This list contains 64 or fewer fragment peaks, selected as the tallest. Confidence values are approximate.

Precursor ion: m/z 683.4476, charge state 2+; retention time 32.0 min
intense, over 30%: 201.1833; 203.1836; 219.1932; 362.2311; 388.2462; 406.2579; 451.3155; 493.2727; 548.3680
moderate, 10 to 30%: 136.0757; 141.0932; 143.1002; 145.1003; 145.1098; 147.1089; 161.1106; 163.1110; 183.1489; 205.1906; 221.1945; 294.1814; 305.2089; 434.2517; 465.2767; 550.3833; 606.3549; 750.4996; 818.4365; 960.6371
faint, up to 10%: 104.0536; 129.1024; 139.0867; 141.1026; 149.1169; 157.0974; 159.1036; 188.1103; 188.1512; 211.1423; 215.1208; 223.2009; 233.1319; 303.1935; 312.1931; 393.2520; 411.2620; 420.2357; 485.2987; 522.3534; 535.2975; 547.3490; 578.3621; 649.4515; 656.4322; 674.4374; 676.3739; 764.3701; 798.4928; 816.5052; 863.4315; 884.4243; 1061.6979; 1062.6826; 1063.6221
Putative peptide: [+304.2054]-TPITVVK[+304.2054] (very high, 98%)
Modified residues: an iTRAQ 8-plex tag on the N-terminus and an iTRAQ 8-plex tag on K7; Elemental formula: C49[13C]14H112N14[15N]2O16; Matched intensity: 18%
Peak labels: {"intact tag": 305.2089, "b(1)+": 406.2579, "y(1)+": 451.3155, "b(2)-H2O+": 485.2987, "y(2)+": 550.3833, "y(3)+": 649.4515, "p-H2O++": 674.4374, "y(4)+": 750.4996, "b(5)-H2O+": 798.4928, "b(5)+": 816.5052, "y(6)+": 960.6371}

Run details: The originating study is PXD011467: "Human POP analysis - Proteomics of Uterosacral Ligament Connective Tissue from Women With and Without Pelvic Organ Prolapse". Taxonomy: Homo sapiens. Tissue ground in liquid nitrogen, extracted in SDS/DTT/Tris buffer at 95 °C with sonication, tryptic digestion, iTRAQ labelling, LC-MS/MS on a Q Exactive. Sample details: material: uterosacral ligament connective tissue. Proteolytic enzyme: trypsin. Recorded on Q Exactive.